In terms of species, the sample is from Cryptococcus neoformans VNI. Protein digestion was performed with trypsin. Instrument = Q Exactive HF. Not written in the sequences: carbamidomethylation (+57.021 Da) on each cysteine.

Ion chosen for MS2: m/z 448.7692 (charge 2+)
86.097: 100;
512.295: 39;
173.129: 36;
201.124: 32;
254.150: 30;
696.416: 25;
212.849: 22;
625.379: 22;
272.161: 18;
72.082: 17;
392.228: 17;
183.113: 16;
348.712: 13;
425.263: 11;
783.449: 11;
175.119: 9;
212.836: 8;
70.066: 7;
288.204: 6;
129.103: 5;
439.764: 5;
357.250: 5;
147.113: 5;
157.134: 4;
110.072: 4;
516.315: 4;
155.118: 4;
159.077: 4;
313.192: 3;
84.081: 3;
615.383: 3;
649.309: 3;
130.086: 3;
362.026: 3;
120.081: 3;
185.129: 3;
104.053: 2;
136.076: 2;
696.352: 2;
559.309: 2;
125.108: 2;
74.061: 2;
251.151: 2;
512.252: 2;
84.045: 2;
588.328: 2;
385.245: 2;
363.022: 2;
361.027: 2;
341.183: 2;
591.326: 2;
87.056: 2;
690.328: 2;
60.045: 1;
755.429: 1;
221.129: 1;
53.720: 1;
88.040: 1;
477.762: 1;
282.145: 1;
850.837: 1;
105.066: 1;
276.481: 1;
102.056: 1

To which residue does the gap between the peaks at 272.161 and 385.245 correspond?
Subtraction gives 113.084, which matches the residue mass of leucine or isoleucine (L/I) (113.084).

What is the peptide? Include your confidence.
LSALSHLR (0.99)

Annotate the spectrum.
60.045 imm S, 86.097 imm L/I, 110.072 imm H, 157.134 internal-AL-CO, 159.077 internal-SA, 173.129 a2, 175.119 y1, 183.113 b2-H2O, 185.129 internal-AL, 201.124 b2, 251.151 internal-HL, 254.150 b3-H2O, 272.161 b3, 288.204 y2, 313.192 y5(2+), 348.712 y6(2+), 357.250 a4, 385.245 b4, 392.228 y7(2+), 425.263 y3, 439.764 p-H2O(2+), 512.295 y4, 591.326 b6-H2O, 625.379 y5, 696.416 y6, 783.449 y7

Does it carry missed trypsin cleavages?
None present.